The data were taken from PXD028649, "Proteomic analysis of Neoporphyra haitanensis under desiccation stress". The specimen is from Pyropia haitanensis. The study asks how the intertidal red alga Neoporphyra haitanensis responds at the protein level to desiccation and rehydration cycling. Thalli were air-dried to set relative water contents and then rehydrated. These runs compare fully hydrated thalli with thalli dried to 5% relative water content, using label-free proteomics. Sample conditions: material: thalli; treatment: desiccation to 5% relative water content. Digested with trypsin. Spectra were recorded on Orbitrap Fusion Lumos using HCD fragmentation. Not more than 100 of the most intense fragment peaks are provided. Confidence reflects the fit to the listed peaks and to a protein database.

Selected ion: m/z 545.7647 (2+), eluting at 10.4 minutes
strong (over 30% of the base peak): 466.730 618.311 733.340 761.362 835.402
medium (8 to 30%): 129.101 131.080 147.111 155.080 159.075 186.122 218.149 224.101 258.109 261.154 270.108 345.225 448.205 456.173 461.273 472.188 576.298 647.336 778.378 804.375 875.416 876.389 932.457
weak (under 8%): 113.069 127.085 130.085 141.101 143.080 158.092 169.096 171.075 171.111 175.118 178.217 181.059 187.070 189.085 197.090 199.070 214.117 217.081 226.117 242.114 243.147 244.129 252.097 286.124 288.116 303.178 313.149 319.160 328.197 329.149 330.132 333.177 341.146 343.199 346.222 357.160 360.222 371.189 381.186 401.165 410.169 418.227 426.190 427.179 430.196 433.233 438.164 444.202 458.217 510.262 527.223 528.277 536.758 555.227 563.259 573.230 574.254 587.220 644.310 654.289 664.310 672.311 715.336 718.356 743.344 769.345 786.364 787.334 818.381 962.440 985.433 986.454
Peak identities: 147.111 y1+ | 261.154 y2+ | 360.222 y3+ | 461.273 y4+ | 576.298 y5+ | 647.336 y6+ | 778.378 y7+ | 835.402 y8+ | 932.457 y9+ | 466.730 y9++ | 159.075 b2+ | 313.149 b4+ | 129.101 y1-H2O+ | 130.085 y1-NH3+ | 243.147 y2-H2O+ | 244.129 y2-NH3+ | 343.199 y3-NH3+ | 761.362 y7-NH3+ | 381.186 y7-NH3++ | 818.381 y8-NH3+ | 458.217 y9-NH3++ | 131.080 a2+ | 536.758 prec-H2O++ | 127.085 internal PG-CO | 155.080 internal PG | 186.122 internal VN-CO | 187.070 internal AD | 189.085 internal DT-CO | 199.070 internal DT-H2O | 214.117 internal VN | 217.081 internal DT | 286.124 internal PGM | 357.160 internal PGMA | 430.196 internal DTVN | 472.188 internal PGMAD | 573.230 internal PGMADT
Peptide call: GTPGMADTVNK (prob. 99%)
Modified residues: none
Molecular formula: C44H75N13O17S
Theoretical neutral mass: 1089.5125 Da
Bonds covered: 9 of 10
Protein: Uncharacterized protein (I4F81_003352, A0ACC3BRX8)
Position in protein: 170-180
Neutral mass: 1089.515 Da